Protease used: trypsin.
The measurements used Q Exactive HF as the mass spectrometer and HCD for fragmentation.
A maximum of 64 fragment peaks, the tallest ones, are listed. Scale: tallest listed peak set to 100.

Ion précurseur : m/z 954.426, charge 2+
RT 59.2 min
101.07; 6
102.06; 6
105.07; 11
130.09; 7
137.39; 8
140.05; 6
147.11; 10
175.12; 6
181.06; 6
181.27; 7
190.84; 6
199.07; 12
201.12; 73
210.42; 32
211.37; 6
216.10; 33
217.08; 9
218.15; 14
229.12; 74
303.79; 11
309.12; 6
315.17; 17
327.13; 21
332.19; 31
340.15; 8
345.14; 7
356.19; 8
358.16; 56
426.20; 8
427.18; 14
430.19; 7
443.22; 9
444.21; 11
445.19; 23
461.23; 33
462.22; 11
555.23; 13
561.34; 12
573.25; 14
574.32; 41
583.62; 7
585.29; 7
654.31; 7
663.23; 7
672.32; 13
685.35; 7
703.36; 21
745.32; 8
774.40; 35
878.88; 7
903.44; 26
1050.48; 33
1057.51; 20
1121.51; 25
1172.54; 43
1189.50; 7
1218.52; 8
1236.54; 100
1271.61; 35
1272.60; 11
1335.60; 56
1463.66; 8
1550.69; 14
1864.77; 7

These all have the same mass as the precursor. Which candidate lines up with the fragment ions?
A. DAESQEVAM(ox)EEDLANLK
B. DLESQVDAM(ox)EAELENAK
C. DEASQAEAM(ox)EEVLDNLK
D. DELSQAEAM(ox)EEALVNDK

B, DLESQVDAM(ox)EAELENAK. Matched b and y ions per candidate: 1 for A, 19 for B, 1 for C and 7 for D.

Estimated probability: 0.99
Fragment assignments:
  147.11 y1
  218.15 y2
  332.19 y3
  461.23 y4
  574.32 y5
  703.36 y6
  774.40 y7
  903.44 y8
  1050.48 y9
  1121.51 y10
  1236.54 y11
  1335.60 y12
  1463.66 y13
  1550.69 y14
  229.12 b2
  358.16 b3
  445.19 b4
  573.25 b5
  672.32 b6
  130.09 y1-NH3
  315.17 y3-NH3
  443.22 y4-H2O
  444.21 y4-NH3
  685.35 y6-H2O
  1057.51 y10-CH4SO
  1172.54 y11-CH4SO
  1218.52 y11-H2O
  1271.61 y12-CH4SO
  340.15 b3-H2O
  427.18 b4-H2O
  555.23 b5-H2O
  654.31 b6-H2O
  201.12 a2
  199.07 int ES-H2O
  216.10 int SQ
  217.08 int ES
  327.13 int ESQ-H2O
  345.14 int ESQ
  430.19 int SQVD
  101.07 immonium Q
  102.06 immonium E